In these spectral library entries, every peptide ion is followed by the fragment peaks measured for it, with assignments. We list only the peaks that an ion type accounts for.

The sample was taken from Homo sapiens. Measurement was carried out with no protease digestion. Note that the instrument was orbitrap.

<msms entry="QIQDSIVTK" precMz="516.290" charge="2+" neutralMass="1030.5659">
<mzs>72.0815 74.0608 84.0450 84.0814 86.0970 101.0714 129.1024 130.0863 147.1128 173.1285 201.1235 214.1549 224.1393 225.1234 230.1498 242.1498 244.0924 248.1604 316.1508 347.2286 352.1984 353.1815 444.2076 460.3115 467.2262 547.3450 554.2591 555.2457 662.3716 667.3421 766.4101 772.4179 773.4046 790.4305 903.5125</mzs>
<intensities>42 9 30 32 50 59 55 17 48 15 13 79 20 24 18 19 8 99 7 53 9 26 7 12 9 42 11 9 95 36 34 59 75 100 8</intensities>
<assignment>"V immonium" "T immonium" "Q-NH3 immonium" "K-NH3 immonium" "L/I immonium" "a(1)" "y(1)-H2O" "y(1)-NH3" "y(1)" "internal SI-CO" "internal SI" "a(2)" "b(2)-H2O" "b(2)-NH3" "y(2)-H2O" "b(2)" "internal QD" "y(2)" "internal DSI" "y(3)" "b(3)-H2O" "b(3)-NH3" "internal IQDS" "y(4)" "b(4)-H2O" "y(5)" "b(5)-H2O" "b(5)-NH3" "y(6)" "b(6)-H2O" "b(7)-H2O" "y(7)-H2O" "y(7)-NH3" "y(7)" "y(8)"</assignment>
</msms>
Reliability: 0.99

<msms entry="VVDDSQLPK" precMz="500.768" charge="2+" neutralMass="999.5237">
<mzs>70.0659 72.0816 84.0451 84.0814 86.0973 101.0715 129.1026 130.0865 147.1129 171.1495 199.1444 216.0983 226.1551 231.0617 244.1656 318.0931 357.2504 446.1516 572.3409 687.3698 802.3951 901.4606</mzs>
<intensities>12 93 4 16 11 5 17 4 7 100 27 3 7 2 44 2 3 12 9 8 93 17</intensities>
<assignment>"P immonium" "V immonium" "Q-NH3 immonium" "K-NH3 immonium" "L/I immonium" "Q immonium" "y(1)-H2O" "y(1)-NH3" "y(1)" "a(2)" "b(2)" "internal SQ" "y(2)-H2O" "internal DD" "y(2)" "internal DDS" "y(3)" "internal DDSQ" "y(5)" "y(6)" "y(7)" "y(8)"</assignment>
</msms>
Reliability: 0.99

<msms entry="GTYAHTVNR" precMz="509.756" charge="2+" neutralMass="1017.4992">
<mzs>110.0717 112.0875 131.0819 136.0759 159.0766 175.1196 207.1136 235.1078 272.1357 289.1622 304.1299 322.1403 340.1862 372.1671 388.2303 393.1779 481.2459 489.2787 502.2410 530.2363 608.3291 609.3174 626.3384 631.2844 679.3669 697.3758 842.4287 860.4399 1018.5068</mzs>
<intensities>11 1 6 43 5 7 1 2 2 4 26 8 9 1 9 2 5 43 5 4 28 2 100 1 2 57 6 44 32</intensities>
<assignment>"H immonium" "R-NH3 immonium" "a(2)" "Y immonium" "b(2)" "y(1)" "internal YA-CO" "internal YA" "y(2)-NH3" "y(2)" "b(3)-H2O" "b(3)" "y(6)-H2O²⁺" "internal YAH" "y(3)" "b(4)" "y(8)²⁺" "y(4)" "a(5)" "b(5)" "y(5)-H2O" "y(5)-NH3" "y(5)" "b(6)" "y(6)-H2O" "y(6)" "y(7)-H2O" "y(7)" "p"</assignment>
</msms>
Reliability: 0.99

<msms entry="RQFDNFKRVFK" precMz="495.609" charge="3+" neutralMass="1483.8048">
<mzs>120.0812 129.1026 130.0868 147.1131 285.1682 412.7607 432.2348 489.6060 546.7925 547.2600 549.3496 661.3053 669.8605 677.4464 938.5588 1310.7095 1484.8169</mzs>
<intensities>17 16 7 9 1 2 1 10 2 14 2 9 2 3 5 14 100</intensities>
<assignment>"F immonium" "y(1)-H2O" "y(1)-NH3" "y(1)" "b(2)" "y(6)²⁺" "b(3)" "p-H2O³⁺" "b(8)²⁺" "b(4)" "y(4)" "b(5)" "b(10)²⁺" "y(5)" "y(7)" "y(10)-H2O" "p"</assignment>
</msms>
Reliability: 0.99

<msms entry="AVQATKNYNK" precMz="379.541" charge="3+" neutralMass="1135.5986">
<mzs>84.0451 84.0815 87.0561 101.0713 129.1025 131.0818 136.0760 143.1181 147.1129 171.1133 244.1293 384.2076 475.2414 538.2599 767.4056 838.4412 948.4894</mzs>
<intensities>12 47 6 11 69 18 13 100 20 30 7 8 7 5 10 6 35</intensities>
<assignment>"Q-NH3 immonium" "K-NH3 immonium" "N immonium" "Q immonium" "y(1)-H2O" "y(2)²⁺" "Y immonium" "a(2)" "y(1)" "b(2)" "y(2)-NH3" "y(6)²⁺" "y(8)-NH3²⁺" "y(4)" "y(6)" "y(7)" "y(8)-H2O"</assignment>
</msms>
Reliability: 0.99